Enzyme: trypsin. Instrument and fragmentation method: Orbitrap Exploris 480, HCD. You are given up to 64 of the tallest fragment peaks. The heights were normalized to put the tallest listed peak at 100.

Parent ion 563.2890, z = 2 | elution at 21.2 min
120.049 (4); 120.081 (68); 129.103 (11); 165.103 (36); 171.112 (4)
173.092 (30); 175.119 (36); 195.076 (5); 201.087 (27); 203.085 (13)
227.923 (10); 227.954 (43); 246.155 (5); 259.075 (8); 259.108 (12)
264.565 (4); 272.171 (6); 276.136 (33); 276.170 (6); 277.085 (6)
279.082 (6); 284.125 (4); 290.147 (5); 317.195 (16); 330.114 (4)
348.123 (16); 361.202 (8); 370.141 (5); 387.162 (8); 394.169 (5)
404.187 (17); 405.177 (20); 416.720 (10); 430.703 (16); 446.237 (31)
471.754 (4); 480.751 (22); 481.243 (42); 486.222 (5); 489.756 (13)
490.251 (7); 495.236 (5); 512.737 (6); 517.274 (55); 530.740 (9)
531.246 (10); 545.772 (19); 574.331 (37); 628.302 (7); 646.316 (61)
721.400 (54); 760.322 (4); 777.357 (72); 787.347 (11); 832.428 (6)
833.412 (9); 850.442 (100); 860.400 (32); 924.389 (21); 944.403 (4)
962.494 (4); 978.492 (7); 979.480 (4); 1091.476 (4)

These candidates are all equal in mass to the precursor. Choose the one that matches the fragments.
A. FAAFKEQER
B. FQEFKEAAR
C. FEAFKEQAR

B = FQEFKEAAR. Compare the matched b and y ions: 4 for A, 12 for B and 4 for C.

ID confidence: 0.99
Labelled peaks: [(850.442, "y7"), (120.081, "imm F"), (721.400, "y6"), (481.243, "y8-17^2+"), (574.331, "y5"), (175.119, "y1"), (276.136, "b2"), (446.237, "y4"), (480.751, "y8-18^2+"), (405.177, "b3"), (317.195, "y3"), (489.756, "y8^2+"), (259.108, "b2-17"), (416.720, "y7-18^2+"), (833.412, "y7-17"), (387.162, "b3-18"), (361.202, "y6^2+"), (978.492, "y8"), (832.428, "y7-18"), (276.170, "internal FK"), (246.155, "y2")]
Likely co-fragmented peptide: AEM[Oxidation]MELNDR [z=2] - b2 201.087, y2 290.147, b3 348.123, y3 404.187, y4 517.274, y5 646.316, y6 777.357, y7 924.389